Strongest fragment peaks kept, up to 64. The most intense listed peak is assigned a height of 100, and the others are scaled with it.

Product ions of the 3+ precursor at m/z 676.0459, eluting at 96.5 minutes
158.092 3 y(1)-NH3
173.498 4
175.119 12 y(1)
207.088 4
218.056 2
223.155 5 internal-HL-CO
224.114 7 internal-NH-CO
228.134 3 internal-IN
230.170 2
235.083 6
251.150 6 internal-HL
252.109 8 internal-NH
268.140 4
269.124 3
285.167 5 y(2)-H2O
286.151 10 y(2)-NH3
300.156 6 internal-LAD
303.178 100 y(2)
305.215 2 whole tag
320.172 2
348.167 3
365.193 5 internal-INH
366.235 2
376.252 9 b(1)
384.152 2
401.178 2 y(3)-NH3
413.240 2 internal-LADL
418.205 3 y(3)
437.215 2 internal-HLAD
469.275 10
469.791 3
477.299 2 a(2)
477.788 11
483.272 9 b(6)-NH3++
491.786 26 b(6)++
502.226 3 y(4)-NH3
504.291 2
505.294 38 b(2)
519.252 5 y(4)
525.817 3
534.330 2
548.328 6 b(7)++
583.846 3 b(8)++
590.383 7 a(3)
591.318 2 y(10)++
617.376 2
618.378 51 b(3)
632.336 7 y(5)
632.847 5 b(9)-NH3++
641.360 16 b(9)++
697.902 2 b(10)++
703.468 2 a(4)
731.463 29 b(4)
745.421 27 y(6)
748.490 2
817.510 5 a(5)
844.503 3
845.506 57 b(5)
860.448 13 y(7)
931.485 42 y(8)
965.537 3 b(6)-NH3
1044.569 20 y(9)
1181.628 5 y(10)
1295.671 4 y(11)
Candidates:
1. [+304.2071]-AEIINHLADLLTDQR	very high, 99%
Modified residues: a TMTpro tag on the N-terminus | Molecular formula: C82[13C]7H149N23[15N]2O28 | Monoisotopic mass: 2025.1179 Da | Explained intensity: 89% | From protein: Delta-1-pyrroline-5-carboxylate synthase (Aldh18a1, A0A8I6AAN3) | Protein positions: 386-400 | Measured neutral mass: 2025.116 Da

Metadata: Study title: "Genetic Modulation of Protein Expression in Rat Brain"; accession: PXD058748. Organism(s): Rattus norvegicus. Digestion: trypsin. Peptides were fragmented with HCD and the spectra were recorded on Orbitrap Fusion.